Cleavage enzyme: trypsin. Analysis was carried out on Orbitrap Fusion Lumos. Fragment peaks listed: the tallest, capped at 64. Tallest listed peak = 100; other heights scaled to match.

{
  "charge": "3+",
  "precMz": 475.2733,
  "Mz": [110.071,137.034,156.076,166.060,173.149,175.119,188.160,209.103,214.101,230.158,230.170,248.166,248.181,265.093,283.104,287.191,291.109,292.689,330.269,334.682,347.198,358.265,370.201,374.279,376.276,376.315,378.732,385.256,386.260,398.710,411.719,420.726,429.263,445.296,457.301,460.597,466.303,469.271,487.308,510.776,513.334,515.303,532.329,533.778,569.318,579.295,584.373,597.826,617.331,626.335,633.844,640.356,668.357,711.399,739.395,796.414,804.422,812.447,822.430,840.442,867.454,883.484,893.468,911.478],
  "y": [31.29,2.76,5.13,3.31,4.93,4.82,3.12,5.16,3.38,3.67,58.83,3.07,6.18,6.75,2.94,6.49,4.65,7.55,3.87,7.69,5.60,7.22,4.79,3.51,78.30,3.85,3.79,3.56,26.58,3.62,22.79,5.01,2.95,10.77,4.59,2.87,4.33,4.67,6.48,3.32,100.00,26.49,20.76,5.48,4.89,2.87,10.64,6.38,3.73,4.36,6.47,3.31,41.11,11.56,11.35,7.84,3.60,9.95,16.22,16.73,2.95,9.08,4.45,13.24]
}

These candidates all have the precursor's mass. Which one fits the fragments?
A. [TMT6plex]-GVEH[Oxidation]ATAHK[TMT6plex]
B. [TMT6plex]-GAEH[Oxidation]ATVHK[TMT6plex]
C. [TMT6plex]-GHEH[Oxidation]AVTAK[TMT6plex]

A
The matched b and y ions number 16 for A, 6 for B and 3 for C.

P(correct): 0.90
Assignments: y2 = 513.334; y1 = 376.276; tag ion = 230.170; b4 = 668.357; imm(H) = 110.071; b2 = 386.260; b3 = 515.303; b6-H2O++ = 411.719; b6 = 840.442; b6-H2O = 822.430; b7 = 911.478; a5 = 711.399; b5 = 739.395; y3 = 584.373; a6 = 812.447; a7 = 883.484; b4++ = 334.682; y3++ = 292.689; a2 = 358.265; int. EH[Oxidation]-H2O = 265.093; b1 = 287.191; a3 = 487.308; int. AH = 209.103; b6++ = 420.726; y8++ = 569.318; b5++ = 370.201; prec-H2O+++ = 469.271; b7-H2O = 893.468; y5++ = 378.732; y7-H2O++ = 510.776; int. EH[Oxidation] = 283.104